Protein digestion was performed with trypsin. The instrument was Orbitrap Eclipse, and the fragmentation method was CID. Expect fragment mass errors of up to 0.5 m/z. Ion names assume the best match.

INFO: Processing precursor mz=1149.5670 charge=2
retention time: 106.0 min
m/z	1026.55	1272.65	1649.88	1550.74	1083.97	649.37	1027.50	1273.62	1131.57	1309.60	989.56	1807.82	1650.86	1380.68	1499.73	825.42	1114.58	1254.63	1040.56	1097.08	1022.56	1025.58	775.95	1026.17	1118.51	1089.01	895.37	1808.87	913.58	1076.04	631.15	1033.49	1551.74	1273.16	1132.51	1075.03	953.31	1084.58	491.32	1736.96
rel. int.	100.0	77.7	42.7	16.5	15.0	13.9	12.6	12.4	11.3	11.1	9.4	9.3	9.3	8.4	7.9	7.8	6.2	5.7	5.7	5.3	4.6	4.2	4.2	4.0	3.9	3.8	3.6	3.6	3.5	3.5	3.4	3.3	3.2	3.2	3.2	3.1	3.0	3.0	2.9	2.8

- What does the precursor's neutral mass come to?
  Take the m/z, subtract 1.00728, multiply what remains by 2, and you get 2297.119 Da.

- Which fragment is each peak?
  649.37 y6; 895.37 b4-H2O; 913.58 b4; 989.56 y10; 1026.55 b5; 1027.50 b5 M+1; 1118.51 y11; 1254.63 y13-H2O; 1272.65 y13; 1309.60 b8; 1380.68 b9; 1550.74 b11; 1551.74 b11 M+1; 1649.88 b12; 1650.86 b12 M+1; 1736.96 b13; 1807.82 y17; 1808.87 y17 M+1

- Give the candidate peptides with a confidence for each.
  (+304.21)-WC(+57.02)FDIPGEAGLVSAEETL
Estimated probability: 99%

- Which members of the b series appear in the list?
  b4, b5, b8, b9, b11, b12 and b13.

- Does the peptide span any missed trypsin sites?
  None present.